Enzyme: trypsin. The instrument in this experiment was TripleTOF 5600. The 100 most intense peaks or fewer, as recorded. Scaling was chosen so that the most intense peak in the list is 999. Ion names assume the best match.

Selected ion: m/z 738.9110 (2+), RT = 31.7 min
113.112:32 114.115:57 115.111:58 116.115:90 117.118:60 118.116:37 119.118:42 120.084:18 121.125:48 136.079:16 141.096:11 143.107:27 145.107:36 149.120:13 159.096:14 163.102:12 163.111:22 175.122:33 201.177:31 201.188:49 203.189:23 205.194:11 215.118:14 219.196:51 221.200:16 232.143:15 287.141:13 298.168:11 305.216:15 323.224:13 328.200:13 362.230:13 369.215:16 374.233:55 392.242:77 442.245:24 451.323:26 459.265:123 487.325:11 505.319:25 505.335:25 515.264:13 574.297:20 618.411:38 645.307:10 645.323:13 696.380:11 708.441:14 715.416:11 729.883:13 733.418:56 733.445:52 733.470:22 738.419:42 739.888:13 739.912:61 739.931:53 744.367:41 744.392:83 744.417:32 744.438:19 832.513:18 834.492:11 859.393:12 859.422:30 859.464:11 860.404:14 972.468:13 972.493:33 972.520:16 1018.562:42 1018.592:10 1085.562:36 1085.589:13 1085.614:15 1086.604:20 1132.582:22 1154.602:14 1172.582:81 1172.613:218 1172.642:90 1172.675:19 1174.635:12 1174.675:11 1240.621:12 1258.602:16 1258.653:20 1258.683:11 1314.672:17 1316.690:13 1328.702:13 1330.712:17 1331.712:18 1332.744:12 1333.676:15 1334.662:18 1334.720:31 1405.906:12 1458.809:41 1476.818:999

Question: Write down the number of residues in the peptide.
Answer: The peptide is 11 residues long.

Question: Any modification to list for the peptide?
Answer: Yes, specifically an iTRAQ 8-plex tag on the N-terminus.

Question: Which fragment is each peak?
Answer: 175.122 [y_1], 232.143 [y_2], 459.265 [y_4], 574.297 [y_5], 645.323 [y_6], 744.392 [y_7], 859.422 [y_8], 972.520 [y_9], 1085.589 [y_10], 392.242 [b_1], 505.335 [b_2], 618.411 [b_3], 733.445 [b_4], 832.513 [b_5], 1018.562 [b_7], 215.118 [y_2-NH3], 328.200 [y_3-NH3], 442.245 [y_4-NH3], 487.325 [b_2-H2O], 715.416 [b_4-H2O], 1476.818 [prec], 113.112 [reporter ion], 114.115 [reporter ion], 115.111 [reporter ion], 116.115 [reporter ion], 117.118 [reporter ion], 118.116 [reporter ion], 119.118 [reporter ion]

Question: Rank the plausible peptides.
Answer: [iTRAQ8plex]-SLLDVADNLGR (very strong, 99%)

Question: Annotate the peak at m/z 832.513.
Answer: m/z 832.513 is labelled b_5, which refers to the first 5 residues (SLLDV), charge 1+.

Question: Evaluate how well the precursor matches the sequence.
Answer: Calculation gives m/z 738.9198, hence an error of -11.9 ppm.

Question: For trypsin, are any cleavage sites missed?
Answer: Zero.

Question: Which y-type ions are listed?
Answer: y1, y2, y4, y5, y6, y7, y8, y9 and y10.